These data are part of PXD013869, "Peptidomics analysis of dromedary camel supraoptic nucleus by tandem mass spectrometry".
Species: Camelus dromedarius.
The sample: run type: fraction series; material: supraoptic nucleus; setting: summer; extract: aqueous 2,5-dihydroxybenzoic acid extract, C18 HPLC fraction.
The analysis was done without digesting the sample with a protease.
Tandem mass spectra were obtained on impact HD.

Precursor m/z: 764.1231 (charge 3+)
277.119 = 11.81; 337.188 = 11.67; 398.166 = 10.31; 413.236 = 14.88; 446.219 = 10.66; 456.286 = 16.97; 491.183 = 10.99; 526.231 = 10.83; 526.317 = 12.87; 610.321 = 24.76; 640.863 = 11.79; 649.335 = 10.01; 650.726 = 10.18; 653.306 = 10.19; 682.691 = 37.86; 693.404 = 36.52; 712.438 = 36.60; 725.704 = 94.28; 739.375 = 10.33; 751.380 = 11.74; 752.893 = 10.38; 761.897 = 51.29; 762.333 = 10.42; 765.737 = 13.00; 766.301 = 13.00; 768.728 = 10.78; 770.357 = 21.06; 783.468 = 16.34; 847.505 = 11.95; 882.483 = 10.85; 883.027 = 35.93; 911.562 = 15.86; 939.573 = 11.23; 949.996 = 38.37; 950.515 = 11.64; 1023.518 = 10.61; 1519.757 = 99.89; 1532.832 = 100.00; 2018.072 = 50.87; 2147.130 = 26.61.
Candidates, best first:
* IVEALAGKEVAAQVKAPLVLRD - highly likely
Formula: C103H180N28O30 | Calculated mass: 2289.3420 Da | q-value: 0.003 | Source protein: Parkinson disease protein 7 homolog (Cadr_000013169, A0A5N4DDL3) | Location: 202-223 | Organism: Camelus dromedarius | Measured neutral mass: 2289.347 Da
Ions assigned: 712.438 y6, 693.404 y20+++, 883.027 y17++, 456.286 y8++, 783.468 y7, 911.562 y8, 413.236 b4, 526.317 b5, 847.505 y16++, 640.863 b13++, 939.573 y18++